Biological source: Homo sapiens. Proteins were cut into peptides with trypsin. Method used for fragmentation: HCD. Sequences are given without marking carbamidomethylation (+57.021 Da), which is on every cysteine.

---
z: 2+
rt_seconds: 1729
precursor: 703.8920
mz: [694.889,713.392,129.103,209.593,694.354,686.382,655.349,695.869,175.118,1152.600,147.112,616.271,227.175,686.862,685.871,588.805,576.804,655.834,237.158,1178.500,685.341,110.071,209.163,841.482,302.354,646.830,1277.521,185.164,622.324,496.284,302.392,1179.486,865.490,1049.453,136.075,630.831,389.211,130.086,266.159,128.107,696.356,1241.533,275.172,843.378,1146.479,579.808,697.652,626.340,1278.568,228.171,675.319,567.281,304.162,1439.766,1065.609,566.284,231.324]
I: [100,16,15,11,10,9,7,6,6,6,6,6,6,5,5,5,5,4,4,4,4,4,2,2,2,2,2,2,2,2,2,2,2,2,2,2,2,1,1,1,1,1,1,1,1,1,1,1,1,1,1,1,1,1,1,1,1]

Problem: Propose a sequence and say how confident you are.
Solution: (ac)-LVSSHKPVQNQK
Probability correct: 99%

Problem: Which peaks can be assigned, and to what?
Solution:
| m/z | ion |
|---|---|
| 110.071 | imm(H) |
| 128.107 | a1+ |
| 129.103 | y1-H2O+ |
| 130.086 | y1-NH3+ |
| 147.112 | y1+ |
| 227.175 | a2+ |
| 237.158 | b2-H2O+ |
| 266.159 | HK internal |
| 275.172 | y2+ |
| 389.211 | y3+ |
| 566.284 | b5+ |
| 567.281 | PVQNQ internal |
| 576.804 | y10++ |
| 622.324 | b11-NH3++ |
| 626.340 | y11++ |
| 630.831 | b11++ |
| 694.889 | precursor-H2O++ |
| 696.356 | y6-NH3+ |
| 713.392 | y6+ |
| 841.482 | y7+ |
| 1152.600 | y10+ |

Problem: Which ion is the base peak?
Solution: Assignment for m/z 694.889: precursor-H2O++, i.e. the whole peptide after loss of water.